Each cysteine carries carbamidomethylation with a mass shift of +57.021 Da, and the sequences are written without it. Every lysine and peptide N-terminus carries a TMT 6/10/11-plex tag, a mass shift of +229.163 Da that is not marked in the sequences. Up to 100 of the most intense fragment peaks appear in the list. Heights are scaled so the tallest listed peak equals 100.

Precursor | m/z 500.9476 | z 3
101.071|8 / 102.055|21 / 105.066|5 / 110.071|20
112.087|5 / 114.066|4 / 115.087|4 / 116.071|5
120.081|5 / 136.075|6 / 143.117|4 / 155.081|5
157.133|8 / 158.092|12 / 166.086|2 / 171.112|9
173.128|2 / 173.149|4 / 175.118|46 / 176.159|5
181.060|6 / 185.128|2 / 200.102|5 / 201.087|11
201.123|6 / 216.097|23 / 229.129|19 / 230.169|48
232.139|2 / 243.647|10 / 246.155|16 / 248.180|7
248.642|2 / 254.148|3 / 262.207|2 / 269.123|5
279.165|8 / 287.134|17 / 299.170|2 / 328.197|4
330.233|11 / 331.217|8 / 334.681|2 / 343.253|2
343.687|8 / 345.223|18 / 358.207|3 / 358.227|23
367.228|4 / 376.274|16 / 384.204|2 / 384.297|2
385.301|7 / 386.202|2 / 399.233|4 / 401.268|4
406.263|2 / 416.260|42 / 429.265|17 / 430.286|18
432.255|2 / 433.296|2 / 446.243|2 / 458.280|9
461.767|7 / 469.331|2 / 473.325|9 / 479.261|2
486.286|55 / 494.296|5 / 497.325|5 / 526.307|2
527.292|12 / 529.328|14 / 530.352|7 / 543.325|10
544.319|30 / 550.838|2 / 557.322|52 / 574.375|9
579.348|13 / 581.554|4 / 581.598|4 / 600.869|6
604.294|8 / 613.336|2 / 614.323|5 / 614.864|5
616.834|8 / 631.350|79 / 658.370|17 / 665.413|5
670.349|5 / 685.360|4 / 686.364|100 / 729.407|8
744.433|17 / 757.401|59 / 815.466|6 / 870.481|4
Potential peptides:
  QAGAEALSQAVAR	99%
Formula: C60[13C]4H110N19[15N]O21
Calculated monoisotopic mass: 1499.8259 Da
Mass error: -3.3 ppm
Protein match: Stalled ribosome sensor GCN1 (Gcn1, E9PVA8)
Protein positions: 1177-1189
Taxon: Mus musculus
Observed mass: 1499.821 Da
Marked peaks:
ion	m/z
y1	175.118
y2	246.155
y3	345.223
y4	416.260
y5	544.319
y6	631.350
y7	744.433
y8	815.466
b1	358.227
b2	429.265
b3	486.286
b4	557.322
b5	686.364
b6	757.401
b7	870.481
y1-NH3	158.092
y2-NH3	229.129
y3-NH3	328.197
y4-NH3	399.233
y5-NH3	527.292
y6-H2O	613.336
y6-NH3	614.323
a1	330.233
a2	401.268
a4	529.328
a5	658.370
a6	729.407
int. AV-CO	143.117
int. AL-CO	157.133
int. AV	171.112
int. LS-CO	173.128
int. AL	185.128
int. QA	200.102
int. AE	201.087
int. LS	201.123
int. SQ	216.097
int. SQA-H2O	269.123
int. SQA	287.134
int. QAV	299.170
int. SQAV	386.202
immonium Q	101.071
immonium E	102.055
immonium R-NH3	112.087
cleaved tag	230.169

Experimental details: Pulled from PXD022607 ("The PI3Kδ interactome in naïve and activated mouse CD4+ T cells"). Species: Mus musculus. Experimental condition: material: CD4+ T cell blasts; extract: streptavidin affinity purification; mixed: p110δ-AviTag vs control pull-down, unstimulated vs TCR-stimulated. Cleavage enzyme: trypsin. Instrument: Q Exactive Plus (fragmentation by HCD).